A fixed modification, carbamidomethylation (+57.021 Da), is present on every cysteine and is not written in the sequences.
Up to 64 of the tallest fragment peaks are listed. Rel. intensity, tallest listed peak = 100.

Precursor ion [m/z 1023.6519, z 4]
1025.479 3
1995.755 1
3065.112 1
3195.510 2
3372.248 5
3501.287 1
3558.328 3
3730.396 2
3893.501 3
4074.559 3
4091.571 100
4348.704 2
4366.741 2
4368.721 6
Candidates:
  TPYTAGEPCASCPDHCEDGLCTNSCGHEDKYTNCK: 60%
Peak identities:
1025.479 3 none
1995.755 1 y34(2+)
3065.112 1 none
3195.510 2 none
3372.248 5 y28
3501.287 1 y29
3558.328 3 y30
3730.396 2 y32
3893.501 3 none
4074.559 3 none
4091.571 100 precursor
4348.704 2 none
4366.741 2 none
4368.721 6 none

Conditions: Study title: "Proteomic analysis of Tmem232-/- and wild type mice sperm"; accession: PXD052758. Species of origin: Mus musculus. The study asks how loss of the transmembrane protein TMEM232 causes immotile, malformed sperm and male infertility in mice. Sperm from caudal epididymides of three Tmem232 knockout and three wild-type adult mice were compared by TMT-labelled quantitative proteomics. Sperm lysed in 8 M urea with protease inhibitors, sonicated, BCA-quantified, trypsin-digested, TMT-labelled; UPLC coupled to timsTOF Pro; MaxQuant search against UniProt mouse. Recorded for this sample: material: sperm from caudal epididymis; time: 8 weeks old; multiplexed genotypes: Tmem232 knockout and wild type. Enzymatic digestion was performed using trypsin. MS instrument: timsTOF Pro. These are deconvoluted peaks, so an ion of higher charge, the precursor included, can appear at its 1+ m/z.